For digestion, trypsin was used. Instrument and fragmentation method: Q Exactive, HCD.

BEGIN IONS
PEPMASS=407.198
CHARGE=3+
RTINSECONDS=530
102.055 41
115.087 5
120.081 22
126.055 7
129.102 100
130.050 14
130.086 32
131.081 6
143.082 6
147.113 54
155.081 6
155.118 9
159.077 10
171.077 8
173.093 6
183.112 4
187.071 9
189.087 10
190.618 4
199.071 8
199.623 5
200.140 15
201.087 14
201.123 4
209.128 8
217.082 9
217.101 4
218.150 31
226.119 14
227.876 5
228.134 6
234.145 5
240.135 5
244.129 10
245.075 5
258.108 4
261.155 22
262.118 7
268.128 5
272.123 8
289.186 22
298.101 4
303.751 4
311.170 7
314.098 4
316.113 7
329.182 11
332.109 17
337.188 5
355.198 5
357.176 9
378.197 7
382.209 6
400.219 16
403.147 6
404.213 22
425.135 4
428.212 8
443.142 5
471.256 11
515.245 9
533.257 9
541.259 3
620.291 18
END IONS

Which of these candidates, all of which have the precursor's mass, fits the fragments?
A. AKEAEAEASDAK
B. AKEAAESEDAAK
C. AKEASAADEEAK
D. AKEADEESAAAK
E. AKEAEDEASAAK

B, that is, AKEAAESEDAAK.

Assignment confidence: 99%
Peaks accounted for:
m/z 147.113: y1
m/z 218.150: y2
m/z 289.186: y3
m/z 404.213: y4
m/z 533.257: y5
m/z 620.291: y6
m/z 200.140: b2
m/z 329.182: b3
m/z 400.219: b4
m/z 471.256: b5
m/z 129.102: y1-18
m/z 130.086: y1-17
m/z 201.123: y2-17
m/z 515.245: y5-18
m/z 183.112: b2-17
m/z 311.170: b3-18
m/z 382.209: b4-18
m/z 258.108: DAA internal
m/z 272.123: EAA internal
m/z 298.101: EDA-18 internal
m/z 314.098: SED-18 internal
m/z 316.113: EDA internal
m/z 332.109: SED internal
m/z 403.147: SEDA internal
m/z 102.055: E immonium